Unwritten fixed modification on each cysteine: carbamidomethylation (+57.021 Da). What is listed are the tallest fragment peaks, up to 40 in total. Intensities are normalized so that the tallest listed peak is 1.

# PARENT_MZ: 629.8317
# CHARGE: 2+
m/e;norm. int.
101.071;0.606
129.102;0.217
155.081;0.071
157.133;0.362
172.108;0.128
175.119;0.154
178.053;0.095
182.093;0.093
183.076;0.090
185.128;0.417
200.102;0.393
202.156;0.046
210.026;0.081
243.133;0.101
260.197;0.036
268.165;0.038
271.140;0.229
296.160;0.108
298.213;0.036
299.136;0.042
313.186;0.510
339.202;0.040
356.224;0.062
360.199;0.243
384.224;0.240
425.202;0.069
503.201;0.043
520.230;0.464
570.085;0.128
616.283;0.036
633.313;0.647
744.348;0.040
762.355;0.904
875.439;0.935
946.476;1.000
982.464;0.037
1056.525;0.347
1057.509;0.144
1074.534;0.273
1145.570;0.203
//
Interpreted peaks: {"175.119": "y1", "360.199": "y3", "520.230": "y4", "633.313": "y5", "762.355": "y6", "875.439": "y7", "946.476": "y8", "1074.534": "y9", "1145.570": "y10", "185.128": "b2", "313.186": "b3", "384.224": "b4", "503.201": "y4-NH3", "616.283": "y5-NH3", "744.348": "y6-H2O", "1056.525": "y9-H2O", "1057.509": "y9-NH3", "296.160": "b3-NH3", "157.133": "a2", "172.108": "int(AQ-CO)", "200.102": "int(AQ)", "243.133": "int(LE)", "271.140": "int(AQA)", "101.071": "imm Q"}
ID: IAQALELCGQR (99%)
PTMs: only the fixed ones
Calculated mass: 1257.6500 Da
Bond coverage: 9 of 10
Measured neutral mass: 1257.649 Da

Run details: The protease used was trypsin. Source instrument: Orbitrap Fusion. These are deconvoluted peaks, so an ion of higher charge, the precursor included, can appear at its 1+ m/z.